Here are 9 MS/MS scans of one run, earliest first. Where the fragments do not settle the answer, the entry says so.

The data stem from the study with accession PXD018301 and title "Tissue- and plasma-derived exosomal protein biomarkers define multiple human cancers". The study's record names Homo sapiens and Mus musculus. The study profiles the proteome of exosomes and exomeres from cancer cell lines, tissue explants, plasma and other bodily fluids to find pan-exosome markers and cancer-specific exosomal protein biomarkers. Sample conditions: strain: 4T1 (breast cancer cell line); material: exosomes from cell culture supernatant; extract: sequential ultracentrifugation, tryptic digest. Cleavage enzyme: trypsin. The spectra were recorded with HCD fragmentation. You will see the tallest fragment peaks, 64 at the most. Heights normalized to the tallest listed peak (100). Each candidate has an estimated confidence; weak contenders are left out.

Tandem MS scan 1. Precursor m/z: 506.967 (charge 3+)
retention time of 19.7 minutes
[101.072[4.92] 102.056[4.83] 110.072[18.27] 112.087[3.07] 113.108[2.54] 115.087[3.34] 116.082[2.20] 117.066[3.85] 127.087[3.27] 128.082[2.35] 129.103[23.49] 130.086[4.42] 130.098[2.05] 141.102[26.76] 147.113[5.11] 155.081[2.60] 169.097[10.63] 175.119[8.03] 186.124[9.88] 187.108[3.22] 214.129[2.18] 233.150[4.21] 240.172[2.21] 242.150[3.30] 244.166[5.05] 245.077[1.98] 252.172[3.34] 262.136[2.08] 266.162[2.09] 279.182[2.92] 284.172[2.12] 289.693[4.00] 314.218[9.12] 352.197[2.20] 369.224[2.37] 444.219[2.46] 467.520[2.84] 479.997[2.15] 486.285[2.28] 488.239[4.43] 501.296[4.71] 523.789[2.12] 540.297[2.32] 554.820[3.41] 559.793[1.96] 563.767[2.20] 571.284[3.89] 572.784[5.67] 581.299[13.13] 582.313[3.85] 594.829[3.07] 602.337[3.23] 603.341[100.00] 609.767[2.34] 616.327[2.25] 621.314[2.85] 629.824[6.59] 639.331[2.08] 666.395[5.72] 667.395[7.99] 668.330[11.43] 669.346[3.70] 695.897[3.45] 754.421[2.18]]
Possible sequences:
1) K[+57.0215]KPNATRPVTPPR: 50%
2) [+57.0215]-KKPNATRPVTPPR: 15%
3) KK[+57.0215]PNATRPVTPPR: 10%
4) other: 25%
The peaks do not settle the modification site.
Identified fragments, assuming the first: imm(R-NH3) (112.087) | y1 (175.119) | b2 (314.218) | y3-NH3 (352.197) | y3 (369.224) | p-NH3+++ (501.296) | y10++ (554.820) | y11-NH3++ (594.829) | y11++ (603.341) | y6 (666.395) | y12++ (667.395)

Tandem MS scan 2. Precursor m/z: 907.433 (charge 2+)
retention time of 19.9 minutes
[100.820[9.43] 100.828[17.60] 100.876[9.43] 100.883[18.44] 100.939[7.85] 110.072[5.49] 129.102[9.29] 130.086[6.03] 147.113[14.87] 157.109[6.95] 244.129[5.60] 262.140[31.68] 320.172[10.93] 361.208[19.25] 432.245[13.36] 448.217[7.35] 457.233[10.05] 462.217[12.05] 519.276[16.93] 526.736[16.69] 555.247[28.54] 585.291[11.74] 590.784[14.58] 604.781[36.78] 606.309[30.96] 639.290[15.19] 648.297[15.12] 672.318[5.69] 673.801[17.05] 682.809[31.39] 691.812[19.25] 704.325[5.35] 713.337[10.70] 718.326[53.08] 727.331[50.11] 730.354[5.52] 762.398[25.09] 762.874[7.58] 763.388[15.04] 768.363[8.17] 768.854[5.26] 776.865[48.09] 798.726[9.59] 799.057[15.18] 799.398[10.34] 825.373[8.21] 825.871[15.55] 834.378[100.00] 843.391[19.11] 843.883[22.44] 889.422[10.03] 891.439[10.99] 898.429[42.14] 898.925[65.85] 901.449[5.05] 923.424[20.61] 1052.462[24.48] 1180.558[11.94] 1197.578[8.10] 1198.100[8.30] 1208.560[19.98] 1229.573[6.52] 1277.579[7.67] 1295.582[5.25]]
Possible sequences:
1) RYHQSGH[+57.0215]EGVSSAVDK: 70%
2) other: 30%
Identified fragments: imm(H) (110.072) | y1-H2O (129.102) | y1-NH3 (130.086) | y1 (147.113) | y2-H2O (244.129) | y2 (262.140) | b2 (320.172) | y3 (361.208) | y4 (432.245) | b3 (457.233) | y5 (519.276) | b8++ (526.736) | b9++ (555.247) | b4 (585.291) | b10++ (604.781) | y6 (606.309) | b11-H2O++ (639.290) | b11++ (648.297) | b5 (672.318) | b12-H2O++ (682.809) | b12++ (691.812) | b13-H2O++ (718.326) | b13++ (727.331) | y8 (762.398) | b14++ (776.865) | b15-H2O++ (825.373) | b15-NH3++ (825.871) | b15++ (834.378) | y9 (891.439) | p-H2O++ (898.429) | p-NH3++ (898.925) | b7 (923.424) | b8 (1052.462) | a10 (1180.558) | b10 (1208.560) | y12 (1229.573) | b11-H2O (1277.579) | b11 (1295.582)

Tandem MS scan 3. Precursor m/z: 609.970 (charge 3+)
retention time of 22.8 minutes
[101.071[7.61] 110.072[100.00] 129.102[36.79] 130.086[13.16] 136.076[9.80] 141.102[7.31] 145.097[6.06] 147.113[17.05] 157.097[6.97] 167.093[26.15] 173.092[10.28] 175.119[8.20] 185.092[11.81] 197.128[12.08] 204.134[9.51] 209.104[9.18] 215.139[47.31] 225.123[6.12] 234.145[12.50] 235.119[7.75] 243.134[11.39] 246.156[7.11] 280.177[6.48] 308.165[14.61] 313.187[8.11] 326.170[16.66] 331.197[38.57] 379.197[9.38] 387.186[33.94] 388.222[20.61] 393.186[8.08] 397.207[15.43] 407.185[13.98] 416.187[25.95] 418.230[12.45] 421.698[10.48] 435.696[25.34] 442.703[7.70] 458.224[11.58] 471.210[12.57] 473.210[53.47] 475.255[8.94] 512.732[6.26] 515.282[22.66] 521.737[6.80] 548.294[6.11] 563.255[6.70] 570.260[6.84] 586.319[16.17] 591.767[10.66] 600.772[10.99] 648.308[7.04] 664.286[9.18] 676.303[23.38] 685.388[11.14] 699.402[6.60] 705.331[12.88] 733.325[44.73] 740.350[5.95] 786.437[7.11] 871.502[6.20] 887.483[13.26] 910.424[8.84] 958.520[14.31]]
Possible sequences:
1) [+57.0215]-GRSDPYHATTGPLSPSK: 50%
2) GRSD[+57.0215]PYHATTGPLSPSK: 15%
3) other: 35%
The peaks do not settle the modification site.
Identified fragments, assuming the first: imm(H) (110.072) | y1-H2O (129.102) | y1-NH3 (130.086) | imm(Y) (136.076) | internal-AT-CO (145.097) | y1 (147.113) | y3-H2O++ (157.097) | internal-AT (173.092) | internal-SP (185.092) | internal-HA (209.104) | y2 (234.145) | y3-H2O (313.187) | y3 (331.197) | y4 (418.230) | b7++ (435.696) | b8++ (471.210) | b4 (473.210) | b9-H2O++ (512.732) | b9++ (521.737) | y11++ (548.294) | b10-H2O++ (563.255) | b5 (570.260) | b11-H2O++ (591.767) | b11++ (600.772) | y7 (685.388) | a6 (705.331) | b6 (733.325) | b14-H2O++ (740.350) | y8 (786.437) | y9 (887.483) | y10 (958.520)

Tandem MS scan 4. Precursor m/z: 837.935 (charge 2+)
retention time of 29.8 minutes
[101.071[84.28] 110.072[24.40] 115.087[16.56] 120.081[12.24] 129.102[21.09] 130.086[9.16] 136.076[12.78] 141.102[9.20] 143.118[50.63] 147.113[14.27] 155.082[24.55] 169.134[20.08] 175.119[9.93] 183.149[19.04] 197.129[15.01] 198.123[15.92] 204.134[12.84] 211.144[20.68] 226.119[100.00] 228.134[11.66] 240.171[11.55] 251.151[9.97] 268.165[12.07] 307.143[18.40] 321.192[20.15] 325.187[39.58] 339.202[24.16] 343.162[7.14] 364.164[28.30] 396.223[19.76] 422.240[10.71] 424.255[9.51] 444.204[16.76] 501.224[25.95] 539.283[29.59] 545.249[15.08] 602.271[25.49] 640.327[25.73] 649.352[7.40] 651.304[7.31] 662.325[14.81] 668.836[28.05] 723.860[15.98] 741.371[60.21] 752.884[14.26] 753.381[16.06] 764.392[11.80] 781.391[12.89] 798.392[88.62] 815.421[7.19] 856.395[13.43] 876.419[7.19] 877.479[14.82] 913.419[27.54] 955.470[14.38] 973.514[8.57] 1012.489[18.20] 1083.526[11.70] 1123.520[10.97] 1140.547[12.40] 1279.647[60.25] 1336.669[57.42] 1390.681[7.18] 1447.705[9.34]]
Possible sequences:
1) LPQPVQVDPVTH[+57.0215]C[+57.0215]K: 70%
2) other: 30%
Identified fragments: imm(Q) (101.071) | imm(H) (110.072) | y1-H2O (129.102) | y1-NH3 (130.086) | y1 (147.113) | a2 (183.149) | b2 (211.144) | y2 (307.143) | b3-H2O (321.192) | internal-QPV (325.187) | b3 (339.202) | internal-QVD (343.162) | internal-PQPV (422.240) | internal-PVQV (424.255) | y3 (501.224) | internal-PVQVD (539.283) | y4 (602.271) | y11++ (668.836) | y12-H2O++ (723.860) | y13++ (781.391) | y6 (798.392) | b8 (877.479) | y7 (913.419) | y8 (1012.489) | y9-NH3 (1123.520) | y9 (1140.547) | y11 (1336.669) | y12-NH3 (1447.705)

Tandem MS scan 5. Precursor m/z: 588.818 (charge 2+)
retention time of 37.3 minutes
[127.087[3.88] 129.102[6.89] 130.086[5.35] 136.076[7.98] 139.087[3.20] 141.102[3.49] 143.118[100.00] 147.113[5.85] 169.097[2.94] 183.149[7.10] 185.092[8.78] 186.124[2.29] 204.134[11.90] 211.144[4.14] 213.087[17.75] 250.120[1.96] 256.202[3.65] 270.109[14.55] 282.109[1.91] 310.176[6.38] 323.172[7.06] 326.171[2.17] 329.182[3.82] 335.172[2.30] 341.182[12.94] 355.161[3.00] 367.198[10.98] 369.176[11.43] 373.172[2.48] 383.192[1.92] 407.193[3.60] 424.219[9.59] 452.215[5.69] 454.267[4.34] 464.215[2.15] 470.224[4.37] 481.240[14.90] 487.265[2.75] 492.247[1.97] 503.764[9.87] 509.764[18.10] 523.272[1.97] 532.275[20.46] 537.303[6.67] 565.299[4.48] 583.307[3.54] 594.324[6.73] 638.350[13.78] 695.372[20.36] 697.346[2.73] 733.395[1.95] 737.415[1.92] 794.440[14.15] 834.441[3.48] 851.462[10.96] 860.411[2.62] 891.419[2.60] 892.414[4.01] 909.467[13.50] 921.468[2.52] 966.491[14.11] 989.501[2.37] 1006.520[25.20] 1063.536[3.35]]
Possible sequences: unassigned

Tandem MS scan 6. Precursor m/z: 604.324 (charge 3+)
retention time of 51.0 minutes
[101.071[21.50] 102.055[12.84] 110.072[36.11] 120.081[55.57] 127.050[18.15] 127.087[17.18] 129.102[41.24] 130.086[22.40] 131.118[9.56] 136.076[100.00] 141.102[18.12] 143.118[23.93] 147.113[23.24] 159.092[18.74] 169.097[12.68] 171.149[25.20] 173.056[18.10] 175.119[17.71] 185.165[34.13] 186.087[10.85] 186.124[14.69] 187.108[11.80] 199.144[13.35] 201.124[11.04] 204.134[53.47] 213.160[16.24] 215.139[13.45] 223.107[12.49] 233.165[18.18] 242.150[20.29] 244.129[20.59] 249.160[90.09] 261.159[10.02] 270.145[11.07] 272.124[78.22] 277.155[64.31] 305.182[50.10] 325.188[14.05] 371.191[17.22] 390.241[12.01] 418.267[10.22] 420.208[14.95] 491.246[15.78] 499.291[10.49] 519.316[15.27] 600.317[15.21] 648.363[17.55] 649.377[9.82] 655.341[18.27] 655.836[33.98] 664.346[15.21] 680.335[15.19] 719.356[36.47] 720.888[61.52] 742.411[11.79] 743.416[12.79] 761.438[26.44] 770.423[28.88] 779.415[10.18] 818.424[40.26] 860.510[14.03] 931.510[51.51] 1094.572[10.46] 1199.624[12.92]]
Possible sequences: unassigned

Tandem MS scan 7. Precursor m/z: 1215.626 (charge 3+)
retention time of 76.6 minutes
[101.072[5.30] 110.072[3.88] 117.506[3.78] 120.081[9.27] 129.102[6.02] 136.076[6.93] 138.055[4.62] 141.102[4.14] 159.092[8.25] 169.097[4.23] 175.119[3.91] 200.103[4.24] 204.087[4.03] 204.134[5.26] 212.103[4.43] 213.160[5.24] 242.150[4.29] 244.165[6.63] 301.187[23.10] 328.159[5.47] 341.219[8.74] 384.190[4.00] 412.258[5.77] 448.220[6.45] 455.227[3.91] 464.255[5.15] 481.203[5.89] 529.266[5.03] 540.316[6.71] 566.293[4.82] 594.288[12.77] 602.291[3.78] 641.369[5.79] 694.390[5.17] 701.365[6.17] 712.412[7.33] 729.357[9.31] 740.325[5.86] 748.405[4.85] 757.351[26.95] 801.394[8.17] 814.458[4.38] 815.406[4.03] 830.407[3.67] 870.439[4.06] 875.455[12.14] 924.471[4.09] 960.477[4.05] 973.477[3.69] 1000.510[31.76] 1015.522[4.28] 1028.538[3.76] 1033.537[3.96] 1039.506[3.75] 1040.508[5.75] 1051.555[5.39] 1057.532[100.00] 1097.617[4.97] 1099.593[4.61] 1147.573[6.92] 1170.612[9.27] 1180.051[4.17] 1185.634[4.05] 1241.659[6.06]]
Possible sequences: no reliable match

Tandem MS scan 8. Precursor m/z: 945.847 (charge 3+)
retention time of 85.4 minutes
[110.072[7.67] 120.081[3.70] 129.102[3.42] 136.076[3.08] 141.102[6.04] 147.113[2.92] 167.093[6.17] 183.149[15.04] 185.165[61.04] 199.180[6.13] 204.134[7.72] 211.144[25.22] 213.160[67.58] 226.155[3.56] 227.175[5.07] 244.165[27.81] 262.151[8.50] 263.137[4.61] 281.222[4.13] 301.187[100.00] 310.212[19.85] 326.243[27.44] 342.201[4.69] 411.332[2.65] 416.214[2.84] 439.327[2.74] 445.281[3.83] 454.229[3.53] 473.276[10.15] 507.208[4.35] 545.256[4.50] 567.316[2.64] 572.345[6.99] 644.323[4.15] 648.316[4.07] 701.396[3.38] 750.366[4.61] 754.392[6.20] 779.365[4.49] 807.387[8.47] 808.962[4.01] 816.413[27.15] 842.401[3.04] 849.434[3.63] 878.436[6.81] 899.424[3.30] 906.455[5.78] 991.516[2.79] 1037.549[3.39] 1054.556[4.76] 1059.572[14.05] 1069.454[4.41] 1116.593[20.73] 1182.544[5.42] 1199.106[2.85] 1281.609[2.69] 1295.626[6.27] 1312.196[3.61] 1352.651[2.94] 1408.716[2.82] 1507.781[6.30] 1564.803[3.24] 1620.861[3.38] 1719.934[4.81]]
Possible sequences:
1) IVLLDESFHPLNELVPLVYVED[+57.0215]PK: 70%
2) other: 30%
Identified fragments: imm(H) (110.072) | imm(F) (120.081) | y1-H2O (129.102) | imm(Y) (136.076) | y1 (147.113) | internal-PL-CO (183.149) | a2 (185.165) | internal-LL-CO (199.180) | internal-PL (211.144) | b2 (213.160) | y2-H2O (226.155) | internal-LL (227.175) | y2 (244.165) | internal-VY (263.137) | internal-LVP (310.212) | b3 (326.243) | internal-LLD (342.201) | a4 (411.332) | y3 (416.214) | b4 (439.327) | internal-PLNE (454.229) | internal-PLVY (473.276) | y4 (545.256) | internal-PLNEL (567.316) | internal-PLVYV (572.345) | y5 (644.323) | b13++ (754.392) | y6 (807.387) | y7 (906.455) | b9 (1054.556) | y9 (1116.593) | y20++ (1199.106) | y22++ (1312.196) | b13 (1507.781) | b14 (1620.861) | b15 (1719.934)

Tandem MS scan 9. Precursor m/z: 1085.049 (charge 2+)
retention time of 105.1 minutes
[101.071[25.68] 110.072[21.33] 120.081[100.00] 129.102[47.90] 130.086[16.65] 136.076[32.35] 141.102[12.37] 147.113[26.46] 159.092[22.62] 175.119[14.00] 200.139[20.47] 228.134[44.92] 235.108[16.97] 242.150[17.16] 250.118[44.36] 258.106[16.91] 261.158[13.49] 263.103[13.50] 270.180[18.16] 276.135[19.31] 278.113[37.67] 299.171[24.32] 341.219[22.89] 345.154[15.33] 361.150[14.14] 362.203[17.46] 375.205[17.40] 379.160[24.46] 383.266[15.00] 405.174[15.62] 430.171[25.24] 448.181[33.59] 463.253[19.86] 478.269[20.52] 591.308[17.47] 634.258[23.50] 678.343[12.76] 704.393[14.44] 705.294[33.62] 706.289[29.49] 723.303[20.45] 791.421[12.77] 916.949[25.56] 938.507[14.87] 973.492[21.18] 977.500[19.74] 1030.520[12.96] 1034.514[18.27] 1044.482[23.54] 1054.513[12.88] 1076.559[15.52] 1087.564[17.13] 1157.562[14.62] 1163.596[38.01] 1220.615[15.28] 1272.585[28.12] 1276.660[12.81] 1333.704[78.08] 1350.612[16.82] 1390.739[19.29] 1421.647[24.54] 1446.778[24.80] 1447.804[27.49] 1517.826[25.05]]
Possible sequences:
1) [+57.0215]-GYTSWAIGLSVADLAESIMK: 55%
2) other: 45%
Identified fragments: y1-H2O (129.102) | y1-NH3 (130.086) | imm(Y) (136.076) | y1 (147.113) | imm(W) (159.092) | internal-AIG (242.150) | a2 (250.118) | b2 (278.113) | internal-SWA (345.154) | b3-H2O (361.150) | b3 (379.160) | b4-H2O (448.181) | y4 (478.269) | b5-H2O (634.258) | y6 (678.343) | b6-H2O (705.294) | b6 (723.303) | y7 (791.421) | y9 (977.500) | y10 (1076.559) | y11 (1163.596) | y12 (1276.660) | y13 (1333.704) | y14 (1446.778) | y15 (1517.826)